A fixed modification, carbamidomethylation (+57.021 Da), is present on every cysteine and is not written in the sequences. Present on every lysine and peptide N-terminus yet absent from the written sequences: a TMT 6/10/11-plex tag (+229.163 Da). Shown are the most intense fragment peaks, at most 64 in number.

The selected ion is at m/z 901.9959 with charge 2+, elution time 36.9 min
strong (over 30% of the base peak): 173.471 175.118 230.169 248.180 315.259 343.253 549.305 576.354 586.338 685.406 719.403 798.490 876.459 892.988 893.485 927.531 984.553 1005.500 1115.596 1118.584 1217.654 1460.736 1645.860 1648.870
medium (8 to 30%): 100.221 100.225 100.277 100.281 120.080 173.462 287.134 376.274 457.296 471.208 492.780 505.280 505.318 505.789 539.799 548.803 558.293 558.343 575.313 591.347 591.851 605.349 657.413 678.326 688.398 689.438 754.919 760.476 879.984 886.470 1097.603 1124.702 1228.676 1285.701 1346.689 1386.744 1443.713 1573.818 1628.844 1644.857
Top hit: INEVIEGMIGTLER
Match confidence: 99%
Modified residues: only the fixed ones | Molecular formula: C75[13C]4H136N19[15N]O25S | Explained intensity: 62% | Backbone bonds with an ion: 12 of 13 | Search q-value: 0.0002 | From protein: DASH complex subunit DUO1 (DUO1, G0SAN7) | Protein positions: 65-78 | Species: Chaetomium thermophilum | Measured neutral mass: 1801.977 Da | Order taken from the database: L12-E13
Fragment ions: 175.118 [y1], 575.313 [y5], 688.398 [y6], 876.459 [y8], 1005.500 [y9], 1118.584 [y10], 1217.654 [y11], 1346.689 [y12], 1460.736 [y13], 343.253 [b1], 457.296 [b2], 586.338 [b3], 685.406 [b4], 798.490 [b5], 927.531 [b6], 984.553 [b7], 1115.596 [b8], 1228.676 [b9], 1285.701 [b10], 1386.744 [b11], 287.134 [y2-NH3], 1443.713 [y13-NH3], 315.259 [a1], 558.343 [a3], 657.413 [a4], 892.988 [parent-H2O++], 893.485 [parent-NH3++], 230.169 [intact tag]

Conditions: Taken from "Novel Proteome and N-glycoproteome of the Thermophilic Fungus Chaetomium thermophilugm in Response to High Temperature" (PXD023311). Species of origin: Thermochaetoides thermophila. Conditions of this sample: strain: CGMCC 3.17990; material: mycelium; medium: CCM medium; time: 3 days growth; temperature: 30, 50 and 55 °C mixed in one TMT set; fraction: 10. Proteolytic enzyme: trypsin. The fragmentation method was HCD, and the measurements were made on Q Exactive Plus.